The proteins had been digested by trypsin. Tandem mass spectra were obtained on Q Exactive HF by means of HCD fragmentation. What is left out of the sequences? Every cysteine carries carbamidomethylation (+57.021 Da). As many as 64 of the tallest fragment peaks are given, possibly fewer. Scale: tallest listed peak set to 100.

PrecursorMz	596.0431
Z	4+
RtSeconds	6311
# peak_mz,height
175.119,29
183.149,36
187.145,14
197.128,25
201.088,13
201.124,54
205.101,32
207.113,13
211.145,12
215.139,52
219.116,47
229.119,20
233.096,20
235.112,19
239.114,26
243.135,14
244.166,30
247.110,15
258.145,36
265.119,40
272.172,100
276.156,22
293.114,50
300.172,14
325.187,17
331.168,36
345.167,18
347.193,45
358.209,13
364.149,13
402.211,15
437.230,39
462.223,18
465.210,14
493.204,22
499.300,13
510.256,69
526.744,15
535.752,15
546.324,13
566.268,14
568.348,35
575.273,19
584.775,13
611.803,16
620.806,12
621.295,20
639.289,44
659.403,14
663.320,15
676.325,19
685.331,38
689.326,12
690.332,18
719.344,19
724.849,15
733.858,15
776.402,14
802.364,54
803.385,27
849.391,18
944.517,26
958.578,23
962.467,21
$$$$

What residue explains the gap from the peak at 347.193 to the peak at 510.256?
Between the peaks lies a gap of 163.063, matching tyrosine (Y), for which the residue mass is 163.063.

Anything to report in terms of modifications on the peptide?
No, none.

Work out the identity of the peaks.
219.116: b(3) 2+, 258.145: y(2)-H2O, 272.172: a(2), 276.156: y(2), 300.172: b(2), 347.193: y(3), 364.149: EYA internal, 437.230: b(3), 465.210: HTEP internal, 510.256: y(4), 611.803: b(10)-H2O 2+, 620.806: b(10) 2+, 621.295: y(5)-H2O, 676.325: b(11)-H2O 2+, 685.331: b(11) 2+, 690.332: y(11) 2+, 724.849: b(12)-H2O 2+, 733.858: b(12) 2+, 802.364: y(6)

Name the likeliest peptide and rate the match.
LWHTTSIYHTEPIYEYAEK (secure, 99%)

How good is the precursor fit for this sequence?
The computed m/z is 596.0417; the error is therefore +2.4 ppm.